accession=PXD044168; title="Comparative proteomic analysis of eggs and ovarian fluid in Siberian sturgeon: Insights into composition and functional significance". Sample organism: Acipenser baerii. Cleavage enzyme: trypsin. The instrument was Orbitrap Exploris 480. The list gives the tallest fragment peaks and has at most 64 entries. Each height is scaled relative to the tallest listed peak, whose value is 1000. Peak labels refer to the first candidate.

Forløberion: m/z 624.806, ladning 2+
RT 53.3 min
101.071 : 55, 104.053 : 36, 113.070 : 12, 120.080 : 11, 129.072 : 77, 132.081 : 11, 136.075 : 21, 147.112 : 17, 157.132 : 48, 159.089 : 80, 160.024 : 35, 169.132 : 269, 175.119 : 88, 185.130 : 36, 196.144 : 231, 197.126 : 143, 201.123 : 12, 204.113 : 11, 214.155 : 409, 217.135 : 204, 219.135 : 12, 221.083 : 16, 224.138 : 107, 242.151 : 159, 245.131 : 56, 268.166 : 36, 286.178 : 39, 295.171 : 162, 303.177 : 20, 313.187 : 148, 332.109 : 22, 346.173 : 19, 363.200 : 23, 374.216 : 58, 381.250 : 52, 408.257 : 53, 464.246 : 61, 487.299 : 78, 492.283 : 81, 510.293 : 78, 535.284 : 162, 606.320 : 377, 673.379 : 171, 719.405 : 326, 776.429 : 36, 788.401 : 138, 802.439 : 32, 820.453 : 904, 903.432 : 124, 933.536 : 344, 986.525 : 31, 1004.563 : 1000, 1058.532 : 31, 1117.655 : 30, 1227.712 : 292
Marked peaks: 101.071 -> Imm-Q, 104.053 -> Imm-M, 175.119 -> y1+, 217.135 -> a2+, 245.131 -> b2+, 303.177 -> y2+, 374.216 -> y3+, 487.299 -> y4+, 673.379 -> y5+, 788.401 -> y6+, 903.432 -> y7+
Candidate peptides: {"LMTDDWLAQR": "fairly confident, 90%"}
Formula: C54H85N15O17S
Calculated mass: 1247.5969 Da
Bonds covered: 8 of 9
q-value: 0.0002
Source protein: Zona pellucida sperm-binding protein 3 (ZP3, A0AAD8CMM7)
Location: 200-209
Observed mass: 1247.597 Da
Residues whose order the peaks leave open: L1-M2
Likely also present: QIAITLAATSTR (2+, m/z 623.36): 242.151 -> b2+, 313.187 -> b3+, 363.200 -> y3+, 464.246 -> y4+, 535.284 -> y5+, 606.320 -> y6+, 719.405 -> y7+, 820.453 -> y8+, 933.536 -> y9+, 1117.655 -> y11+